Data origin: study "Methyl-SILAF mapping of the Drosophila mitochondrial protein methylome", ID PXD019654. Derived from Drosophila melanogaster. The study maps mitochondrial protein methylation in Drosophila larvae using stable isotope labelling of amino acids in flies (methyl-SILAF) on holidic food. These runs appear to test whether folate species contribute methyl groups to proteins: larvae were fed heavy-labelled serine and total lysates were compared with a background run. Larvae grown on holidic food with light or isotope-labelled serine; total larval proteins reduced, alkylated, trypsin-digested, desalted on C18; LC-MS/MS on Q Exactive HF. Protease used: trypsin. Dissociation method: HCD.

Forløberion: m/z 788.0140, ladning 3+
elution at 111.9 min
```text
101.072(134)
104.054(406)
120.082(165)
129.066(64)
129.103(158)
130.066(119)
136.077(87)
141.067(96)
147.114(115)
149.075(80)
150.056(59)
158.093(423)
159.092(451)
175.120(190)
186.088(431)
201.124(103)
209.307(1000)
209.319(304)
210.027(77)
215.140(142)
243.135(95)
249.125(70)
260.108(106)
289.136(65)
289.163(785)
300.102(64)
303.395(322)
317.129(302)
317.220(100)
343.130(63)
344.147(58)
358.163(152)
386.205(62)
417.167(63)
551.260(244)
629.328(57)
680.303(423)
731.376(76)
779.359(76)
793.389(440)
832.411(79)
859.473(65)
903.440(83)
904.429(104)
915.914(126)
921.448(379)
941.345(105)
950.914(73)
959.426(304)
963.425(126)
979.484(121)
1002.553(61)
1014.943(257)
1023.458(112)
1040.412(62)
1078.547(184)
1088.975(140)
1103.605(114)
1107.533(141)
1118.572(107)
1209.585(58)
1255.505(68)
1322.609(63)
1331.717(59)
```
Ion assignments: {"Imm-Q": 101.072, "Imm-M": 104.054, "Imm-F": 120.082, "a2": 158.093, "Imm-W": 159.092, "y1": 175.120, "b2": 186.088, "IE-28 internal": 215.140, "IE internal": 243.135, "MQ internal": 260.108, "a3": 289.136, "y2": 289.163, "b3-17": 300.102, "b3": 317.129, "y4": 551.260, "y5": 680.303, "y6": 793.389, "y7-18": 903.440, "y15^2": 915.914, "y7": 921.448, "b9": 941.345, "y16-17^2": 950.914, "y16^2": 959.426, "y17-17^2": 1014.943, "y17^2": 1023.458, "b10": 1040.412, "y18^2": 1088.975, "y8": 1107.533, "b12": 1255.505, "y10": 1322.609}
Putative IDs:
* NAMQSGTDNVNTWQIEFDNR, carrying a sodium ion in place of a proton (+21.982 Da) at an undetermined site - 90%
Species: Drosophila melanogaster | Observed mass: 2361.020 Da